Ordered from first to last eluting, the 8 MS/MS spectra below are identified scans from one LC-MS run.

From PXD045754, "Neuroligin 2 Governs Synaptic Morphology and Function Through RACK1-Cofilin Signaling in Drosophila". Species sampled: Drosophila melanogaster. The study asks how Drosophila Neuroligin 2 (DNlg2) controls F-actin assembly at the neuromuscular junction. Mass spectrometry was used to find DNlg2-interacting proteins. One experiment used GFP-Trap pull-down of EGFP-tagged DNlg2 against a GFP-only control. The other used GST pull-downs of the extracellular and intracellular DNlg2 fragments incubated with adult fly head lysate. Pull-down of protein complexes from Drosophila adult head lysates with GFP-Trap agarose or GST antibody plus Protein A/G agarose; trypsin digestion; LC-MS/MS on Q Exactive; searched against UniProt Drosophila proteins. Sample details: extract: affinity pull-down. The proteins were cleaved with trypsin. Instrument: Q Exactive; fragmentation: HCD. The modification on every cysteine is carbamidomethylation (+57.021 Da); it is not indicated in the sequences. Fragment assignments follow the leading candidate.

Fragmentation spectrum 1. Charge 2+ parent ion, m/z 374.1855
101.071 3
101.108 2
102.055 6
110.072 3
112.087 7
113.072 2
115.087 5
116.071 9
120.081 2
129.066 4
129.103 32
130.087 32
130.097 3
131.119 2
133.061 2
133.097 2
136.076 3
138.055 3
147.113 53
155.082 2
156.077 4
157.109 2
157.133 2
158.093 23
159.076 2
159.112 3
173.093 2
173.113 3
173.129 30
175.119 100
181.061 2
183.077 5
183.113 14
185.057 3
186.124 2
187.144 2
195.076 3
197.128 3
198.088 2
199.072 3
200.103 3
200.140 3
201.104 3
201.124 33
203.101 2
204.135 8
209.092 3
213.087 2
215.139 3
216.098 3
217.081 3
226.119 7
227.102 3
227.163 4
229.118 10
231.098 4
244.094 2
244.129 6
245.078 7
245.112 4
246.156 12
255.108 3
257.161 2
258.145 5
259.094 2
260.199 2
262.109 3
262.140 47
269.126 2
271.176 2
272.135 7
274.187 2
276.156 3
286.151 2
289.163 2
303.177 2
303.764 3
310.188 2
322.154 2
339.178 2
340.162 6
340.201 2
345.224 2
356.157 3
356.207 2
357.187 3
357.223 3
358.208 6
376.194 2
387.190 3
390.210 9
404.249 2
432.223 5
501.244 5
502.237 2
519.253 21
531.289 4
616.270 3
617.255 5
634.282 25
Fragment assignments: 175.12 -> y1 +R; 246.16 -> y2 +A; 303.18 -> y3 +G; 390.21 -> y4 +S; 519.25 -> y5 +E; 634.28 -> y6 +D; 229.12 -> b2 +ID; 157.11 -> y1-H2O; 158.09 -> y1-NH3; 286.15 -> y3-NH3; 501.24 -> y5-H2O; 616.27 -> y6-H2O; 617.26 -> y6-NH3; 201.12 -> a2; 198.09 -> SGA-H2O internal; 216.10 -> SGA internal; 102.06 -> immonium E; 112.09 -> immonium R-NH3
Hits:
#1 IDESGAR, high
Mods: none | Organism: Drosophila melanogaster | Neutral mass: 746.356 Da

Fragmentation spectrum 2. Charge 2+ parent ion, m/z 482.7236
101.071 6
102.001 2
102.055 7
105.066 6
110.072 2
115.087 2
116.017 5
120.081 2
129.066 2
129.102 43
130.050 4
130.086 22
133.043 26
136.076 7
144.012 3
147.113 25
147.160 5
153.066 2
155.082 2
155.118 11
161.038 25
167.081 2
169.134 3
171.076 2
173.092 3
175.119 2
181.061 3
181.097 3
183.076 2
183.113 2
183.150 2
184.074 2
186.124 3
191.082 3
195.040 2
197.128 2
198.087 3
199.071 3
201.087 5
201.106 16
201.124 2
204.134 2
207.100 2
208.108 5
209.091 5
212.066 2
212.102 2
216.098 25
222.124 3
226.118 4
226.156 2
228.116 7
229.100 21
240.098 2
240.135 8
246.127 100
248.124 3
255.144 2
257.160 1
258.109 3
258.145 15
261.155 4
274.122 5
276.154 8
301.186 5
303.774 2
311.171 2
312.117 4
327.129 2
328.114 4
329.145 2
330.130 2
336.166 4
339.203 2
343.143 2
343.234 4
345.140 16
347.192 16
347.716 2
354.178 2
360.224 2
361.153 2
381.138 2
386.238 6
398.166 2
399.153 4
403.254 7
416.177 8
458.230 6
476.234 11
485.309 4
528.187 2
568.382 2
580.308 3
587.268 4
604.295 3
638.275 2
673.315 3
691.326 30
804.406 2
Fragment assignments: 147.11 -> y1 +K; 276.15 -> y2 +E; 347.19 -> y3 +A; 476.23 -> y4 +E; 604.30 -> y5 +Q; 691.33 -> y6 +S; 804.41 -> y7 +I; 274.12 -> b2 +CI; 361.15 -> b3 +S; 129.10 -> y1-H2O; 130.09 -> y1-NH3; 258.15 -> y2-H2O; 587.27 -> y5-NH3; 673.32 -> y6-H2O; 343.14 -> b3-H2O; 133.04 -> a1; 246.13 -> a2; 173.09 -> EA-CO internal; 183.08 -> EA-H2O internal; 183.11 -> IS-H2O internal; 198.09 -> SQ-H2O internal; 201.09 -> EA internal; 201.12 -> IS internal; 216.10 -> SQ internal; 240.10 -> QE-H2O internal; 258.11 -> QE internal; 312.12 -> EAE-H2O internal; 327.13 -> SQE-H2O internal; 329.15 -> QEA internal; 330.13 -> EAE internal; 345.14 -> SQE internal; 416.18 -> SQEA internal; 101.07 -> immonium Q; 102.06 -> immonium E
Hits:
#1 CISQEAEK, high
Mods: only the fixed ones | Neutral mass: 963.433 Da

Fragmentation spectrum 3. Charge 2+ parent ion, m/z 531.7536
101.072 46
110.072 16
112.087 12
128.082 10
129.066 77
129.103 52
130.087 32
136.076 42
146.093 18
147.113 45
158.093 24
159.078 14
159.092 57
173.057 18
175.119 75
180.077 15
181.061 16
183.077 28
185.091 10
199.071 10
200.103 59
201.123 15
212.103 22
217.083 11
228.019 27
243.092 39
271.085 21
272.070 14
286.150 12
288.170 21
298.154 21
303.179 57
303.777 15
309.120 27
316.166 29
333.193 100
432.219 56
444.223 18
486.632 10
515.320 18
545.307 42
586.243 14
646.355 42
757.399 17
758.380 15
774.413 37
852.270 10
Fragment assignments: 175.12 -> y1 +R; 303.18 -> y3 +GA; 432.22 -> y4 +E; 545.31 -> y5 +I; 646.36 -> y6 +T; 774.41 -> y7 +Q; 158.09 -> y1-NH3; 286.15 -> y3-NH3; 271.09 -> b2-H2O; 272.07 -> b2-NH3; 101.07 -> a1; 112.09 -> immonium R-NH3
Hits:
#1 QCQTIEGAR, high
Mods: only the fixed ones | Organism: Drosophila melanogaster | Neutral mass: 1061.493 Da

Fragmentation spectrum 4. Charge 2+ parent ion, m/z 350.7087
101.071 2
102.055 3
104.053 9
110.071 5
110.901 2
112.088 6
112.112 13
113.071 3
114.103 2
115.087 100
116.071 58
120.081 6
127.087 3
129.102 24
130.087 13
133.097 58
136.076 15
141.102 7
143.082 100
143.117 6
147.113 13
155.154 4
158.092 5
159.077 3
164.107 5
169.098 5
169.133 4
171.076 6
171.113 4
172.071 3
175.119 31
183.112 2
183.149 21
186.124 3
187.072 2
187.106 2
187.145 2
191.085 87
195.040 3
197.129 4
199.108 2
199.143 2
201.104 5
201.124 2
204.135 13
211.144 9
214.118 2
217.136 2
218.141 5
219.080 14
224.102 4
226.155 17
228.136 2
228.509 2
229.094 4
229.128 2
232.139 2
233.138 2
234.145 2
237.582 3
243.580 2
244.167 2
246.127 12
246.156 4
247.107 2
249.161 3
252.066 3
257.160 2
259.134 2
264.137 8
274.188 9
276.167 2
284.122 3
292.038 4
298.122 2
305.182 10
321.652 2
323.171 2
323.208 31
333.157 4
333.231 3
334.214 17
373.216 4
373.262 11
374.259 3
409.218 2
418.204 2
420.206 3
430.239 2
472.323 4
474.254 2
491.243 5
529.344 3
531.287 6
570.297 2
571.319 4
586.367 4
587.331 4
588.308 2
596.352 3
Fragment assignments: 175.12 -> y1 +R; 274.19 -> y2 +V; 373.26 -> y3 +V; 472.32 -> y4 +V; 529.34 -> y5 +G; 586.37 -> y6 +G; 172.07 -> b2 +NG; 229.09 -> b3 +G; 158.09 -> y1-NH3; 257.16 -> y2-NH3; 409.22 -> b5-H2O; 112.09 -> immonium R-NH3
Hits:
#1 NGGVVVR, fairly high
Mods: none | Organism: Drosophila melanogaster | Neutral mass: 699.403 Da

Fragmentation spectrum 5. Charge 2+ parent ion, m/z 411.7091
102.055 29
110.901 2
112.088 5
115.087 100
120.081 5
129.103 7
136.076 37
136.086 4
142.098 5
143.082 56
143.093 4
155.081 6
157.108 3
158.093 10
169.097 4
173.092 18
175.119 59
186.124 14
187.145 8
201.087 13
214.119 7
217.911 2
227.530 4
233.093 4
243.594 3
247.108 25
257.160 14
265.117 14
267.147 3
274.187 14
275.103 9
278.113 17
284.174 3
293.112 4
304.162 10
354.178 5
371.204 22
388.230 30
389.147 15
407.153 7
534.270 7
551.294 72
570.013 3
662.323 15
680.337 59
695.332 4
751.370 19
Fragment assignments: 175.12 -> y1 +R; 274.19 -> y2 +V; 388.23 -> y3 +N; 551.29 -> y4 +Y; 680.34 -> y5 +E; 751.37 -> y6 +A; 143.08 -> b2 +AA; 157.11 -> y1-H2O; 158.09 -> y1-NH3; 257.16 -> y2-NH3; 371.20 -> y3-NH3; 534.27 -> y4-NH3; 662.32 -> y5-H2O; 115.09 -> a2; 173.09 -> AE-CO internal; 186.12 -> NV-CO internal; 201.09 -> AE internal; 214.12 -> NV internal; 265.12 -> EY-CO internal; 275.10 -> EY-H2O internal; 278.11 -> YN internal; 293.11 -> EY internal; 389.15 -> EYN-H2O internal; 407.15 -> EYN internal; 102.06 -> immonium E; 112.09 -> immonium R-NH3; 136.08 -> immonium Y
Hits:
#1 AAEYNVR, high
Mods: none | Organism: Drosophila melanogaster | Neutral mass: 821.404 Da

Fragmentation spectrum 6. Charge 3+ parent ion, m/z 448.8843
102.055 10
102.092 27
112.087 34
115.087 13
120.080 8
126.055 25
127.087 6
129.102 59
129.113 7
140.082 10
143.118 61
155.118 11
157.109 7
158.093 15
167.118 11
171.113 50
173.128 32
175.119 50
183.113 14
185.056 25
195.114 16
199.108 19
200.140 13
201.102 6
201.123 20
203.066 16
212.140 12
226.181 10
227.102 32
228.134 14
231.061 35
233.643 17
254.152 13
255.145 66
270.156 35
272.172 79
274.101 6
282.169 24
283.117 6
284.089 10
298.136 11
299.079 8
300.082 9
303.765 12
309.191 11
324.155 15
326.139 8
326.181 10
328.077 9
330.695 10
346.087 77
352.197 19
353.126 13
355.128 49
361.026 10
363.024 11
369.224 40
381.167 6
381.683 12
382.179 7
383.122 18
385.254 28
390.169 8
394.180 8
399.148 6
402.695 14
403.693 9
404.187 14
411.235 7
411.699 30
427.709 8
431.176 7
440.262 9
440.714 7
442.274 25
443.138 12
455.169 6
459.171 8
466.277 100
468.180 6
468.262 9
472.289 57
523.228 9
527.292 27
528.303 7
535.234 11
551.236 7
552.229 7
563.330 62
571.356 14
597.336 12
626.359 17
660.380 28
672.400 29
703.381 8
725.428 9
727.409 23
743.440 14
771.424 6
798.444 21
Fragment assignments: 175.12 -> y1 +R; 272.17 -> y2 +P; 369.22 -> y3 +P; 466.28 -> y4 +P; 233.64 -> y4²⁺; 563.33 -> y5 +P; 282.17 -> y5²⁺; 660.38 -> y6 +P; 330.70 -> y6²⁺; 231.06 -> b2 +DD; 346.09 -> b3 +D; 459.17 -> b4 +I; 157.11 -> y1-H2O; 158.09 -> y1-NH3; 255.15 -> y2-NH3; 352.20 -> y3-NH3; 328.08 -> b3-H2O; 203.07 -> a2; 431.18 -> a4; 324.16 -> PEP internal; 102.06 -> immonium E; 112.09 -> immonium R-NH3; 129.11 -> immonium R
Hits:
#1 DDDIPEPPPPPR, high
Mods: none | Organism: Drosophila melanogaster | Neutral mass: 1343.631 Da

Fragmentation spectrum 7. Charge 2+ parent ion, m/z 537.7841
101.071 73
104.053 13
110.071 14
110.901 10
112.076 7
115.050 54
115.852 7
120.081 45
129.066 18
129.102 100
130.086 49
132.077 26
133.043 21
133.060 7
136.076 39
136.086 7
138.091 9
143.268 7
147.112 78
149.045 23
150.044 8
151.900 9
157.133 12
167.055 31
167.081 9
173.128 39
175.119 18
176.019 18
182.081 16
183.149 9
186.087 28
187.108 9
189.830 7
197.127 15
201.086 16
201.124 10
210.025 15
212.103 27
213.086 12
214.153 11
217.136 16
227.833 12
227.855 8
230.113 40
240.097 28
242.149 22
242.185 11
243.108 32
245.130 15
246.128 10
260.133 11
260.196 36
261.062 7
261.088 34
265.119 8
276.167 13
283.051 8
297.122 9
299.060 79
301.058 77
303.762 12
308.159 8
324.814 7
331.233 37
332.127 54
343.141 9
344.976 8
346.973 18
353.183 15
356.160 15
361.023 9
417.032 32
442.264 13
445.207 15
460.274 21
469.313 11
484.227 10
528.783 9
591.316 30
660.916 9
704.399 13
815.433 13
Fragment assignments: 147.11 -> y1 +K; 260.20 -> y2 +L; 331.23 -> y3 +A; 460.27 -> y4 +E; 591.32 -> y5 +M; 704.40 -> y6 +L; 115.05 -> b2 +GG; 243.11 -> b3 +Q; 129.10 -> y1-H2O; 130.09 -> y1-NH3; 242.19 -> y2-H2O; 442.26 -> y4-H2O; 815.43 -> y7-NH3; 528.78 -> precursor-H2O²⁺; 332.13 -> MEA internal; 445.21 -> LMEA internal; 101.07 -> immonium Q; 104.05 -> immonium M
Hits:
#1 GGQQLMEALK, high
Mods: none | Organism: Drosophila melanogaster | Neutral mass: 1073.554 Da

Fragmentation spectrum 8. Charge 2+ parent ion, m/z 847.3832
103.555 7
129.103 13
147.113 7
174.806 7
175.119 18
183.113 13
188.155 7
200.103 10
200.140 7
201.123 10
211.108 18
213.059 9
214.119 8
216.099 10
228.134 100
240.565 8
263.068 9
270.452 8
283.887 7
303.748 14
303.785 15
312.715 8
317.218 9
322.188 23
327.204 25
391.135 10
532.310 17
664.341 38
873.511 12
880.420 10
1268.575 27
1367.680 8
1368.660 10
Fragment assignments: 147.11 -> y1 +K; 317.22 -> y3 +LG; 532.31 -> y5 +SQ; 873.51 -> y8 +VEI; 263.07 -> b2 +M[Oxidation]D; 391.14 -> b3 +Q; 129.10 -> y1-H2O
Hits:
#1 M[Oxidation]DQDDAEVEISQLGK, fairly high
Mods: oxidation on M1 | Organism: Drosophila melanogaster | Neutral mass: 1692.752 Da